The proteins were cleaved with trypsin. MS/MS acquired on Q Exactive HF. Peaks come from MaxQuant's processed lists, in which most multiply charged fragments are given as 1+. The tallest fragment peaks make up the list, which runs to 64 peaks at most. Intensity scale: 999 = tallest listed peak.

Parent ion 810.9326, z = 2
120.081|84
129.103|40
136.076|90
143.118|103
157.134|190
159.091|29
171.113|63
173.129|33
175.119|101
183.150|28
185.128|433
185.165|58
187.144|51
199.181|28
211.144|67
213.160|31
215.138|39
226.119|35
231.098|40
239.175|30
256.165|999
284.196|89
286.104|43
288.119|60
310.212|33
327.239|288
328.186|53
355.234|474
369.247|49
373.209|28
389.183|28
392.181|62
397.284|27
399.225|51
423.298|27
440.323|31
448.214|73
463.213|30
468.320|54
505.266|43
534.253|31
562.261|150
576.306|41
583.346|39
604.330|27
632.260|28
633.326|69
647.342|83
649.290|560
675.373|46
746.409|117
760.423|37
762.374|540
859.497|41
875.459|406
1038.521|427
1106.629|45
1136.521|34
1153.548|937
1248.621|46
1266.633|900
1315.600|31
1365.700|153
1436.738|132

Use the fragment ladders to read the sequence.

The precursor is at m/z 810.9326, its charge is 2+, and its neutral mass is 1619.851 Da.

y-ion ladder, read starting at the C-terminus, from H2O plus a proton (19.018):
y1 175.119: +156.101 = R
y? 448.214: +273.095 = possibly C(+57.02) + L/I, or S + W
y? 562.261: +114.047 = N
y? 649.290: +87.029 = S
y? 762.374: +113.084 = L/I
y? 875.459: +113.085 = L/I
y? 1038.521: +163.062 = Y
y? 1153.548: +115.027 = D
y? 1266.633: +113.085 = L/I
y? 1365.700: +99.067 = V
y? 1436.738: +71.038 = A
Gap between the last y ion and the whole peptide (MH+): 184.12 = possibly A + L/I

b ladder (N-terminus first), start = proton (1.007):
b2 185.128: +184.121 = possibly A + L/I
b3 256.165: +71.037 = A
b4 355.234: +99.069 = V
b5 468.320: +113.086 = L/I
b6 583.346: +115.026 = D
b7 746.409: +163.063 = Y
b8 859.497: +113.088 = L/I

Combined: (184.121 Da)AVLDYLLSN(273.095 Da)R. These steps give only the mass of each gap. L stands for leucine or isoleucine, which have the same mass.

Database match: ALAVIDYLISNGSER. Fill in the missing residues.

Gap 184.121 -> AL (184.121)
Gap 273.095 -> GSE (273.096)
Its calculated mass is 1619.852 Da, and the precursor gives 1619.851.

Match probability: 99%
Fragment assignments: y1 = 175.119, y4 = 448.214, y5 = 562.261, y6 = 649.290, y7 = 762.374, y8 = 875.459, y9 = 1038.521, y10 = 1153.548, y11 = 1266.633, y12 = 1365.700, y13 = 1436.738, b2 = 185.128, b3 = 256.165, b4 = 355.234, b5 = 468.320, b6 = 583.346, b7 = 746.409, b8 = 859.497, y6-NH3 = 632.260, y10-NH3 = 1136.521, y11-H2O = 1248.621, a2 = 157.134, a4 = 327.239, a5 = 440.323, int AV-CO = 143.118, int AV = 171.113, int VI-CO = 185.165, int VI = 213.160, int LAV = 284.196, int VID = 328.186, int IDY = 392.181, int LAVI = 397.284, int AVID = 399.225, int IDYL = 505.266, imm Y = 136.076